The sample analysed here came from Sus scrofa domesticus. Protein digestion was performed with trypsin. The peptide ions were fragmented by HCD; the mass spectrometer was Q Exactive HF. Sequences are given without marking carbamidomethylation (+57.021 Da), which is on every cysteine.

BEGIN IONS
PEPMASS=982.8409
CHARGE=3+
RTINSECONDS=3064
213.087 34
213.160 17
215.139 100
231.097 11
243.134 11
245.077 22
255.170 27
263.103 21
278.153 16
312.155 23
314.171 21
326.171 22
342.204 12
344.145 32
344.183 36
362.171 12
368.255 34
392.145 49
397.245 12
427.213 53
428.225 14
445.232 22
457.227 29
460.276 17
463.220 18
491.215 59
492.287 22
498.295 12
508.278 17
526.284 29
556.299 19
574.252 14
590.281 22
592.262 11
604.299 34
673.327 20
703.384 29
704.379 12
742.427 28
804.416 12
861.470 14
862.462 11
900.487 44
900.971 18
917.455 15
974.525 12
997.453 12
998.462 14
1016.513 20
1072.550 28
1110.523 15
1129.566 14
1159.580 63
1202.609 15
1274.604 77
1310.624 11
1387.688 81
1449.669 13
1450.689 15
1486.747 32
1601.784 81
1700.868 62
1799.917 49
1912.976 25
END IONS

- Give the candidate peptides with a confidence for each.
  * TLETVFDEVIVVDVLDSGDSAHLTLMK (high)

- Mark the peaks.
  int(ET-H2O)	213.09
int(VI)	213.16
b2	215.14
int(ET)	231.10
int(LE)	243.13
int(DE)	245.08
int(FD)	263.10
y2	278.15
int(VVD)	314.17
b3-H2O	326.17
int(EVI)	342.20
int(DEV)	344.15
b3	344.18
int(VFD)	362.17
int(FDE)	392.15
b4-H2O	427.21
b4	445.23
int(DEVI)	457.23
int(TVFD)	463.22
int(VFDE)	491.22
y4	492.29
b5-H2O	526.28
y6	742.43
y8	900.49
y10	1072.55
b10-H2O	1129.57
y11	1159.58
y12	1274.60
y13	1387.69
y14	1486.75
y15	1601.78
y16	1700.87
y17	1799.92
y18	1912.98

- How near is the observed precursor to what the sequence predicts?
  Using the theoretical m/z of 982.8387, one obtains an error of +2.2 ppm.

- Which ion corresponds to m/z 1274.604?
  m/z: 1274.604 | Ion: y12 | Description: the last 12 residues (DSGDSAHLTLMK), charge 1+

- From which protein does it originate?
  glycogenin glucosyltransferase (GYG1, A0A4X1T0X5), residues 51 to 77; the same sequence is also encoded elsewhere (other genes: 3).

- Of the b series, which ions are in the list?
  b2, b3 and b4.